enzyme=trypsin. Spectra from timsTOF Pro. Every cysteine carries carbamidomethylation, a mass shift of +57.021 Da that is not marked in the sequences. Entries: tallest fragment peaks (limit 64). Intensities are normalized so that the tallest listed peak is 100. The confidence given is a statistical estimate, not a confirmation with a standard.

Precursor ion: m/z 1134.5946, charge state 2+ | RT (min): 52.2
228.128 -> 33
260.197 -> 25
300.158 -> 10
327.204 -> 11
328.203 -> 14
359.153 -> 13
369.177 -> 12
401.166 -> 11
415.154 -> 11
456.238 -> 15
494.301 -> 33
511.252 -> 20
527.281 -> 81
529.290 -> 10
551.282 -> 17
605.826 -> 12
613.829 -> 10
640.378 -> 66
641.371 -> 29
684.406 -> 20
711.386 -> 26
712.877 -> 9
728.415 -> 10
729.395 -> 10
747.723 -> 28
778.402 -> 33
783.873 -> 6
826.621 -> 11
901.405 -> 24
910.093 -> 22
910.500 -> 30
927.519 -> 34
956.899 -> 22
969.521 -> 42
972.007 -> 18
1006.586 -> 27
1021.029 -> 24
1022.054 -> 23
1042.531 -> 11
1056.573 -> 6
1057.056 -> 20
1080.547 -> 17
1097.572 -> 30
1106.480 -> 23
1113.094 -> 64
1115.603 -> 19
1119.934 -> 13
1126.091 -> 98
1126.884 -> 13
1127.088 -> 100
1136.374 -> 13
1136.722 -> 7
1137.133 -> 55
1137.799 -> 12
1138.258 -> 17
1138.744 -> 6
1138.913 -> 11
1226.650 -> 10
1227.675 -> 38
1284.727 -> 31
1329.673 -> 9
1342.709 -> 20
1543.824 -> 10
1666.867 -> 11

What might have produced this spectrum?
(carb)-LAVEALSSLDGDLAGRYYALK, very likely

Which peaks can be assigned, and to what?
y2 = 260.20 | y4 = 494.30 | y11 = 1226.65 | y11++ = 613.83 | y19++ = 1021.03 | y20++ = 1056.57 | b3 = 327.20 | b4 = 456.24 | b5 = 527.28 | b6 = 640.38 | b9 = 927.52 | b10 = 1042.53 | parent-NH3++ = 1126.09 | internal LDGD = 401.17 | internal YYAL = 511.25

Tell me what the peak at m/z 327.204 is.
m/z 327.204 is due to b3, that is, the first 3 residues (LAV), charge 1+.

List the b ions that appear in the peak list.
b3, b4, b5, b6, b9 and b10.

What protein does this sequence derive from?
Creatine kinase B (CKB, A0AC11DGU1), residues 212 to 232 (other genes whose proteins hold it: 1).